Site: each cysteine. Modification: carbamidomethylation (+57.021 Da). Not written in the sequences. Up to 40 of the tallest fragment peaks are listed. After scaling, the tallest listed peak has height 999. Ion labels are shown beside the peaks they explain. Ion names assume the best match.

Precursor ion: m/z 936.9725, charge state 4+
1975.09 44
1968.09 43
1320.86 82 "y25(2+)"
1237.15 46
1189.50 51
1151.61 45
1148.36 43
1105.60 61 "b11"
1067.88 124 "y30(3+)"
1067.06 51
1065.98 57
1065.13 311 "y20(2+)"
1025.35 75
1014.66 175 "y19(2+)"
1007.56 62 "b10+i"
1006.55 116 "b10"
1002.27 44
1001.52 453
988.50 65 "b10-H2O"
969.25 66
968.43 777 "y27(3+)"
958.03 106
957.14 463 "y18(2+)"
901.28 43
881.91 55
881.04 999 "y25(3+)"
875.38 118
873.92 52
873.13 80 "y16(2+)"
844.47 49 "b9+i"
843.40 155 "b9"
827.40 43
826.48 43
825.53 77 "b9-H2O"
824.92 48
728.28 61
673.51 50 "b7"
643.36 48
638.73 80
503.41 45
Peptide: GSITSVQAVYVPADDITDPAPATTFSHLDATTVLDR 0.90
Theoretical neutral mass: 3743.8530 Da; Share of listed intensity explained: 67%; Backbone bonds with an ion: 9 of 35; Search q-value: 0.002; Species: Trypanosoma cruzi; Precursor neutral mass: 3743.861 Da; Residues the ladder does not order: G1-V6, A8-V9, P12-I16, P19-A20, P21-R36

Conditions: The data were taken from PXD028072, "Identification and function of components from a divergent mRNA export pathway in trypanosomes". Source species: Trypanosoma cruzi Dm28c. Experimental condition: strain: Dm28c; genotype: wild type. The enzyme used for digestion was trypsin. MS used: LTQ Orbitrap XL ETD. Low-resolution MS/MS; allow 0.5 m/z on fragment masses.